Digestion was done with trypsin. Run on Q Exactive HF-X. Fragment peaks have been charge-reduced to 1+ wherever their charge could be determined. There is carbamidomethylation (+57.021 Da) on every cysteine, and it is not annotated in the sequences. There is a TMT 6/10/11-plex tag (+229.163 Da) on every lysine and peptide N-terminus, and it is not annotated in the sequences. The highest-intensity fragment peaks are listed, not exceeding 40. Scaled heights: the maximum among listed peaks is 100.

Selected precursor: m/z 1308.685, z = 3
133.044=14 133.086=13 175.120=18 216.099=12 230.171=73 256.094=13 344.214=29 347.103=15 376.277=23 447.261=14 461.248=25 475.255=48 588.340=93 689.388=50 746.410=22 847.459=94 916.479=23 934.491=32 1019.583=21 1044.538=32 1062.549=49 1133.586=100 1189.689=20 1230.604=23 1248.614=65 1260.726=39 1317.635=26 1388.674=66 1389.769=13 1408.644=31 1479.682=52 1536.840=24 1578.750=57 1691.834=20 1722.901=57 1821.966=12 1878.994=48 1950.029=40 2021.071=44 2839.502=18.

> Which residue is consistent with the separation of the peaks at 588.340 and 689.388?
That is a gap of 101.048, so it matches threonine (T) (residue mass 101.048).

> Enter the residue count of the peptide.
It contains 34 residues.

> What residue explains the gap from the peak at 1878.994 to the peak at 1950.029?
The peaks are 71.035 apart, matching alanine (A) with residue mass 71.037.

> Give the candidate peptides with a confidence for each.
{"NMITGTSQADCAVLIVAAGVGEFEAGISKNGQTR": "99%"}

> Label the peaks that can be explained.
133.044 = immonium C(cam); 175.120 = y1+; 216.099 = int(SQ); 230.171 = intact tag; 344.214 = b1+; 347.103 = int(ADC); 447.261 = a2+; 461.248 = y4+; 475.255 = b2+; 588.340 = b3+; 689.388 = b4+; 746.410 = b5+; 847.459 = b6+; 916.479 = b7-H2O+; 934.491 = b7+; 1019.583 = y7+; 1044.538 = b8-H2O+; 1062.549 = b8+; 1133.586 = b9+; 1189.689 = y9+; 1230.604 = b10-H2O+; 1248.614 = b10+; 1260.726 = y10+; 1389.769 = y11+; 1408.644 = b11+; 1479.682 = b12+; 1536.840 = y12+; 1578.750 = b13+; 1691.834 = b14+; 1722.901 = y14+; 1821.966 = y15+; 1878.994 = y16+; 1950.029 = y17+; 2021.071 = y18+

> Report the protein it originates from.
Elongation factor 1-alpha 1 (EEF1A1, P68104), residues 101 to 134 (other genes whose proteins hold it: 2).

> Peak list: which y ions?
y1, y4, y7, y9, y10, y11, y12, y14, y15, y16, y17 and y18.

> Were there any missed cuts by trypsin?
Yes: after K29 (1 in all).